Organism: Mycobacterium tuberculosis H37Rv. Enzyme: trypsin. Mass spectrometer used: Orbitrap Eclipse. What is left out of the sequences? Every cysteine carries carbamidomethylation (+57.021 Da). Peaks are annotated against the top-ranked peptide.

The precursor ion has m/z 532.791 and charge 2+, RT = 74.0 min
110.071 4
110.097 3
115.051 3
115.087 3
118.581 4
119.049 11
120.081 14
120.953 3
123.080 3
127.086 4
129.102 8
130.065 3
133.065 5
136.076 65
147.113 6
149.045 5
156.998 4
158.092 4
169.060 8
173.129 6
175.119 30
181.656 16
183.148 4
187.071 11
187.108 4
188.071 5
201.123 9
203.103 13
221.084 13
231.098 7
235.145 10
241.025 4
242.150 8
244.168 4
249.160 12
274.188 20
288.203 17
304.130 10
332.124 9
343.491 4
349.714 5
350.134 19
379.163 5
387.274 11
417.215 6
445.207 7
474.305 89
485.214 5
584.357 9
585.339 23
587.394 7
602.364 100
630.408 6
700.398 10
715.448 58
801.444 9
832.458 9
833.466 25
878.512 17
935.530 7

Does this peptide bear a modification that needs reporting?
None to report.

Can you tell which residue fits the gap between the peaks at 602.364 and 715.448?
Gap 113.084: leucine or isoleucine (L/I), residue mass 113.084.

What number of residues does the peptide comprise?
Residues: 9.

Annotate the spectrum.
175.119 → y1
274.188 → y2
387.274 → y3
474.305 → y4
602.364 → y5
715.448 → y6
878.512 → y7
935.530 → y8
187.071 → b2
350.134 → b3
158.092 → y1-NH3
584.357 → y5-H2O
585.339 → y5-NH3
349.714 → y6-NH3^2+
169.060 → b2-H2O
332.124 → b3-H2O
445.207 → b4-H2O
173.129 → int SI-CO
201.123 → int SI
242.150 → int LQ
136.076 → imm. Y

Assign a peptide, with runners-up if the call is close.
#1 EGYLQSIVR (confidence 0.99)

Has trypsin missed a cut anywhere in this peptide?
No site was missed.

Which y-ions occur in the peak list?
y1, y2, y3, y4, y5, y6, y7 and y8.

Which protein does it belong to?
2-heptyl-1-hydroxyquinolin-4(1H)-one methyltransferase (htm, P9WKL5), residues 147 to 155.

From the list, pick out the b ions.
b2 and b3.